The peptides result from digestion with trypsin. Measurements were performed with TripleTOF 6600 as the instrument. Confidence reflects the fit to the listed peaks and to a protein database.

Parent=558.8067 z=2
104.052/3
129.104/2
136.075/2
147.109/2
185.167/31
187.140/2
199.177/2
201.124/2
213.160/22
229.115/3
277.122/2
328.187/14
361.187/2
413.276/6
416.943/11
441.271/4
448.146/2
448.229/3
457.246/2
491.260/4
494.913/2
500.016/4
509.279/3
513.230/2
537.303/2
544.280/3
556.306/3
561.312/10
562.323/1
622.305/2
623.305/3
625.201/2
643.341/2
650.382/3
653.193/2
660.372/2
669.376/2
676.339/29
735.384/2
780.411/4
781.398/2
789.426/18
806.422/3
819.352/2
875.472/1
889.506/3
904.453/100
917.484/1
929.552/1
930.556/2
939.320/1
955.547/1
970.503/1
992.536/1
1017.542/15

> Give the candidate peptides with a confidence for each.
VLDIDLSWR (0.99)

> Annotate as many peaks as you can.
{"448.229": "y3 +SWR", "561.312": "y4 +L", "676.339": "y5 +D", "789.426": "y6 +I", "904.453": "y7 +D", "1017.542": "y8 +L", "509.279": "y8^2", "213.160": "b2 +VL", "328.187": "b3 +D", "441.271": "b4 +I", "556.306": "b5 +D", "669.376": "b6 +L", "544.280": "y4-NH3", "185.167": "a2", "413.276": "a4", "201.124": "int LS"}

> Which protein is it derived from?
ABC transporter I family member 20 like (CEY00_Acc10915, A0A2R6R148), residues 142 to 150.